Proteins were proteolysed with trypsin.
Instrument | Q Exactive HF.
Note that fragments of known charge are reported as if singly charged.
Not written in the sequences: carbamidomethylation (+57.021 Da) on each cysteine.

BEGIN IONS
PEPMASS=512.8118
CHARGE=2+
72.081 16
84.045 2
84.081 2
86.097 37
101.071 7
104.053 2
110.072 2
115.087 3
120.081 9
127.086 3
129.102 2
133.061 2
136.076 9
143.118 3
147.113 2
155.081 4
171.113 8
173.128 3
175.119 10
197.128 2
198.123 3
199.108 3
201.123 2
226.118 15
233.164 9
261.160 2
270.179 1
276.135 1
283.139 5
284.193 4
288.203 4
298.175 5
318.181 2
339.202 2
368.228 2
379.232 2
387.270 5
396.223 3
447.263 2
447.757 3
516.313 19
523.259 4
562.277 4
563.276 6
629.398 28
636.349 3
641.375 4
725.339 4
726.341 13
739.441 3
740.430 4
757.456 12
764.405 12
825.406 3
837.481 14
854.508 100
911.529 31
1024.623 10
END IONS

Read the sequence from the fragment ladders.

Converting the precursor at m/z 512.8118 (2+) to neutral mass gives 1023.609 Da.

Starting from water plus a proton (19.018), the y series reads from the C-terminus:
y1 175.119: +156.101 = R
y2 288.203: +113.084 = L/I
y3 387.270: +99.067 = V
y4 516.313: +129.043 = E
y5 629.398: +113.085 = L/I
y6 757.456: +128.058 = Q
y7 854.508: +97.052 = P
y8 911.529: +57.021 = G
The last y ion falls 113.09 short of MH+, which corresponds to L/I

The b series goes from the N-terminus, and its starting value is a proton (1.007):
b2 171.113: +170.106 = tentatively A + V, or G + L/I, order unknown
b4 396.223: +225.110 = tentatively P + Q, order unknown

Matched to LGPQIEVIR, 1023.608 Da calc. Telling L from I takes more than these masses.

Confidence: secure
Labelled peaks:
Imm-V: 72.081
Imm-E-H2O: 84.045
Imm-L/I: 86.097
Imm-Q: 101.071
internal-GP-CO: 127.086
a2: 143.118
internal-GP: 155.081
b2: 171.113
y1: 175.119
internal-PQ-CO: 198.123
internal-PQ: 226.118
internal-GPQ: 283.139
y2: 288.203
internal-PQI: 339.202
a4: 368.228
y6 2+: 379.232
y3: 387.270
b4: 396.223
y8-H2O 2+: 447.263
y8-NH3 2+: 447.757
y4: 516.313
y5: 629.398
y6-H2O: 739.441
y6-NH3: 740.430
y6: 757.456
y7-NH3: 837.481
y7: 854.508
y8: 911.529